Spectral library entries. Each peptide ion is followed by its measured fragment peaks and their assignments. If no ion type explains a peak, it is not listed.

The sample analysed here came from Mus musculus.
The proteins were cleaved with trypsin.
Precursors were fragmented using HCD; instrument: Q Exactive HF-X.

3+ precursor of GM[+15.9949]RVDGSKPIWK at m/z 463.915
129.102 100 y1-18
130.086 22 y1-17
147.113 25 y1
159.092 22 Imm-W
272.169 17 y4^2+
333.192 36 y2
408.244 17 y7^2+
442.581 32 precursor-64^3+
446.273 6 y3
511.264 20 b5-64
543.329 49 y4
568.285 9 b6-64
575.258 12 b5
655.317 20 b7-64
701.299 7 b7-18
719.309 13 b7
783.407 9 b8-64
847.408 9 b8
Match confidence: very strong, 99%